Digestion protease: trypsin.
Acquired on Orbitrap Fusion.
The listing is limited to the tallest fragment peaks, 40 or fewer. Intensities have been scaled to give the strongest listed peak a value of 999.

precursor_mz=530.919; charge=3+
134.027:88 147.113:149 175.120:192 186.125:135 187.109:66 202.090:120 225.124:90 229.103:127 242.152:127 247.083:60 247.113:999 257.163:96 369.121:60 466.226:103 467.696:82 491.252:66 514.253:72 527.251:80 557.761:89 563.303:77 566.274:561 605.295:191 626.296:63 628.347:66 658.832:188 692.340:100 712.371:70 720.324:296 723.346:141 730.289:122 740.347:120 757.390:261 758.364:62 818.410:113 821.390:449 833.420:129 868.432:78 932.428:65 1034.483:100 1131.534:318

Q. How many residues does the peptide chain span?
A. A total of 15 residues.

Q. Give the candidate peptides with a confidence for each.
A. C[Carboxymethyl]IGKPGGSLDNSEQK (0.99)

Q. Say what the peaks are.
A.
* 134.027 = a1+
* 147.113 = y1+
* 186.125 = int. GK
* 247.113 = a2+
* 257.163 = y2-H2O+
* 491.252 = y4+
* 527.251 = int. PGGSLD
* 557.761 = y11-NH3++
* 566.274 = y11++
* 605.295 = y5+
* 658.832 = y13++
* 720.324 = y6+
* 740.347 = b8-H2O+
* 758.364 = b8+
* 1034.483 = y10+
* 1131.534 = y11+